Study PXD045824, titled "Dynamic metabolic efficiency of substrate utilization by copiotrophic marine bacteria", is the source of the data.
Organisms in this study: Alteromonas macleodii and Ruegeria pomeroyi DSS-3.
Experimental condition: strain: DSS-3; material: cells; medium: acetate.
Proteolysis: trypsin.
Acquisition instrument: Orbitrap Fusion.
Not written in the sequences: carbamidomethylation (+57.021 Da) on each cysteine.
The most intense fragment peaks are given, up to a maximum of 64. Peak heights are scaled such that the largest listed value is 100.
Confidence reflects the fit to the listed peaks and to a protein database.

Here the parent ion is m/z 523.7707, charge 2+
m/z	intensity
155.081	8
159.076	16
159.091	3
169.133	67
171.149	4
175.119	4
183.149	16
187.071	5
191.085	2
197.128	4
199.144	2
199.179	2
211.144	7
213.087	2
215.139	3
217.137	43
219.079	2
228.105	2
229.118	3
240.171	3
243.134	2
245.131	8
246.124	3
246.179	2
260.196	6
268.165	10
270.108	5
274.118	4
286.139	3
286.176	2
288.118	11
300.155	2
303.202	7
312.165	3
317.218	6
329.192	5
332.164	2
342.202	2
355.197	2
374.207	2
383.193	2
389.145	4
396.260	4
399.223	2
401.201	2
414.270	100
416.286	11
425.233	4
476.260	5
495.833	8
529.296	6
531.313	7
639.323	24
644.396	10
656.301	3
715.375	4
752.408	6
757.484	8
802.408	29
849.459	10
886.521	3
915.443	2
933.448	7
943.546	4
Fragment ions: {"W immonium": 159.091, "a2": 217.137, "b2": 245.131, "y2": 260.196, "int(PGL)": 268.165, "int(DPG)": 270.108, "y3": 317.218, "b3": 332.164, "int(DPGL)": 383.193, "int(SWD)": 389.145, "y4-H2O": 396.260, "y4": 414.270, "y5": 529.296, "y6": 715.375, "y7": 802.408, "y8-H2O": 915.443, "y8": 933.448}
Best candidate: LMSWDPGLK, probability 99%
Elemental formula: C48H75N11O13S
Calculated mass: 1045.5267 Da
Precursor error: +0.2 ppm
Matched intensity: 44%
Bonds covered: 7 of 8
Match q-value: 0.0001
Protein: Guanylate kinase (gmk, Q5LS25)
Position in protein: 26-34
Neutral mass: 1045.527 Da
Residues the ladder does not order: L8-K9
Probably mixed in: TGELLDLGVK, charge 2, m/z 522.80; its peaks: b2 159.076, y2 246.179, b3 288.118, y3 303.202, b4 401.201, y4 416.286, y5 531.313, y6 644.396, y7 757.484, y8 886.521, y9 943.546